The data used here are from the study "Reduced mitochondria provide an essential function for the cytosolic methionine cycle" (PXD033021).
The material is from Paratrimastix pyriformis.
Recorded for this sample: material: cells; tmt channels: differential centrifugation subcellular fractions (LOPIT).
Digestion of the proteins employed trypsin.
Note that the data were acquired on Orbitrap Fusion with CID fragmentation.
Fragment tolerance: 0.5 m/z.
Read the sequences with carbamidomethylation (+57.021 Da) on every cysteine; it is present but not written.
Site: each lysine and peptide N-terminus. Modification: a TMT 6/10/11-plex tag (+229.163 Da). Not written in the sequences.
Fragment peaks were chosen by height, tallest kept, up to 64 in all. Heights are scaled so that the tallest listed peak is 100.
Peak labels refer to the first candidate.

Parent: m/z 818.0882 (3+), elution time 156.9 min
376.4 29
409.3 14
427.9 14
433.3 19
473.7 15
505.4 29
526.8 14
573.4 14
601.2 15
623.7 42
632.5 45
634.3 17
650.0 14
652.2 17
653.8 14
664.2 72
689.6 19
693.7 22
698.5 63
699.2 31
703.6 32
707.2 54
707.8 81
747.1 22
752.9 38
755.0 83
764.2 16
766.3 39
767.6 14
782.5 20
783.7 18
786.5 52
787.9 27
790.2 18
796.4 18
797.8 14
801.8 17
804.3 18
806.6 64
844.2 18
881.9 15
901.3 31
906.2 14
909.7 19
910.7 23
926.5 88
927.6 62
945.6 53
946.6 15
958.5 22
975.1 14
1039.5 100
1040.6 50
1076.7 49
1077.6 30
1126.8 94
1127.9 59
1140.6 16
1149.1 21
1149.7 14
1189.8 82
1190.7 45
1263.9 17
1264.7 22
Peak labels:
376.4 → y1 +K
505.4 → y2 +E
652.2 → y3 +F
766.3 → y4 +N
926.5 → y5 +C
1126.8 → y7 +SI
1263.9 → y8 +H
632.5 → y8++
790.2 → y11++ +AML
945.6 → b6
1076.7 → b7 +M
1189.8 → b8 +L
664.2 → b9++ +H
707.8 → b10++ +S
764.2 → b11++ +I
844.2 → b12++ +C
901.3 → b13++ +N
573.4 → a3
1039.5 → y6 or b15++
927.6 → y5 M+1
946.6 → b6 M+1
1077.6 → b7 M+1
1127.9 → y7 M+1
1190.7 → b8 M+1
Sequence: LEELCAMLHSICNFEK
Conf.: high, 99%
Other contenders: -
Chemical formula: C101[13C]8H176N24[15N]2O31S3
Calculated mass: 2451.2366 Da
Precursor error: +2.5 ppm
Intensity explained: 52%
Cleavages seen: 11 of 15
Source protein: valine--tRNA ligase (PAPYR_5117, A0ABQ8UM49)
Residues: 1003-1018
Measured neutral mass: 2451.243 Da